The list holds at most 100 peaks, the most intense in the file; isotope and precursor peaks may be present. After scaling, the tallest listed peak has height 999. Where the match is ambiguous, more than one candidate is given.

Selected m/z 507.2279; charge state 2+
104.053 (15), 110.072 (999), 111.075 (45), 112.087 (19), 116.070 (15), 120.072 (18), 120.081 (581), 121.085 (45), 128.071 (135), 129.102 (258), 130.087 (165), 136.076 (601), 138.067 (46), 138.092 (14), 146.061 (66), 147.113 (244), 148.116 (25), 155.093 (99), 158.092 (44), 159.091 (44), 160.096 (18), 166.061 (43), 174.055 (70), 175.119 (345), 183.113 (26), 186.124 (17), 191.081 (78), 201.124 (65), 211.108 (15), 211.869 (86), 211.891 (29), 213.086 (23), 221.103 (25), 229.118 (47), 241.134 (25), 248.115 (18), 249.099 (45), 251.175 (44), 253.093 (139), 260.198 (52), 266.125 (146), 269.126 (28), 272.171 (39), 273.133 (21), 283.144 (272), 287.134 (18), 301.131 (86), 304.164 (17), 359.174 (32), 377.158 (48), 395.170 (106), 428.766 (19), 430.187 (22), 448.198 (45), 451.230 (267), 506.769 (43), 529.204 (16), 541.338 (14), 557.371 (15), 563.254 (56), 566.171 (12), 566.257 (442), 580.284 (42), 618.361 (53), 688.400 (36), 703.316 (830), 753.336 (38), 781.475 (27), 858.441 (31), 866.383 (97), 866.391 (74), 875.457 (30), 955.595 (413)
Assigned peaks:
110.07	H immonium
111.08	H immonium isotope
112.09	R-NH3 immonium
120.08	F immonium
121.09	F immonium isotope
136.08	Y immonium
158.09	y(1)-NH3
175.12	y(1)
253.09	internal-HD
273.13	internal-YH-CO
283.14	a(2)
287.13	y(2)-NH3
301.13	internal-YH
304.16	y(2)
430.19	b(3)-H2O
448.20	b(3)
451.23	y(3)
529.20	internal-HDFE
566.26	y(4)
703.32	y(5)
866.38	y(6)
Putative peptide: FYHDFER, secure, 99%
Modifications: none
Error: +1.0 ppm
Cleavages seen: 6 of 6
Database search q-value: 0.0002
Protein: Deoxyadenosine/deoxycytidine kinase (dck, P37529)
Measured neutral mass: 1012.441 Da
Order not fixed by the main ion series: none

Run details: Sample organism: Bacillus subtilis subsp. subtilis str. 168. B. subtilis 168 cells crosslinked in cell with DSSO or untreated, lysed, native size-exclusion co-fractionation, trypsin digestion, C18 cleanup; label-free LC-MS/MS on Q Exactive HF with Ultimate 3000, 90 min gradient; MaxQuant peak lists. Sample conditions: strain: 168. Protein digestion was performed with trypsin.